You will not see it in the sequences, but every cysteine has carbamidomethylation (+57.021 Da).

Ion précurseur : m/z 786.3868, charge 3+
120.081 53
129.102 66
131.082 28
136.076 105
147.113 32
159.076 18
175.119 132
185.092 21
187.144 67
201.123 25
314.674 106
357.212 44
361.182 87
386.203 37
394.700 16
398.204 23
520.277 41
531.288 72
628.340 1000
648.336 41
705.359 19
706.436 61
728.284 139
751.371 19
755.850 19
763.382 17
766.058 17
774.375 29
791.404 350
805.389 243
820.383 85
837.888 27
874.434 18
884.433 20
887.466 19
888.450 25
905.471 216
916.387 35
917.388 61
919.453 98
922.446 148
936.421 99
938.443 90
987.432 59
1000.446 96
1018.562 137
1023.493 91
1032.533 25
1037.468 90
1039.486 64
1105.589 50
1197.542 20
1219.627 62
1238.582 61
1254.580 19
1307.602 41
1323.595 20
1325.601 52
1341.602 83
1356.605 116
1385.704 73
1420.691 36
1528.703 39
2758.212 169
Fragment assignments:
175.119 y1
361.182 y3
531.288 y5
628.340 y6
314.674 y6^2+
791.404 y7
922.446 y8
1023.493 y9
1238.582 y12
357.212 b3
520.277 b4
705.359 b6
820.383 b7
919.453 b8
1032.533 b9
774.375 y7-NH3
1307.602 y13-H2O
1420.691 y14-H2O
131.082 int. GT-CO
159.076 int. GT
201.123 int. LS
136.076 Imm-Y
Matches: {"KDLYANN(+0.98)VLSGGTTMYPGIADR": "fairly confident, 95%", "KDLYAN(+0.98)NVLSGGTTMYPGIADR": "doubtful, 5%"}
Mods: deamidation on N7
Molecular formula: C102H161N27O35S
Monoisotopic mass: 2356.1369 Da
Backbone bonds with an ion: 14 of 21
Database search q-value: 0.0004
Stretches of unproven order: K1-L3, A5-N6, G11-T13, G18-I19, A20-D21

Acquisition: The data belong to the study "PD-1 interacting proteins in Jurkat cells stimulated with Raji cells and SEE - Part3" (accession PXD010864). The sample was prepared from Homo sapiens. Conditions of this sample: strain: Jurkat T cells with Raji B cells; material: cell lysate; extract: Strep-Tactin affinity purification of PD-1 complexes. The proteins had been digested by trypsin. What were the spectra measured on? Orbitrap Fusion Lumos. The peak lists were processed by MaxQuant, which moves fragments of known charge to their 1+ m/z.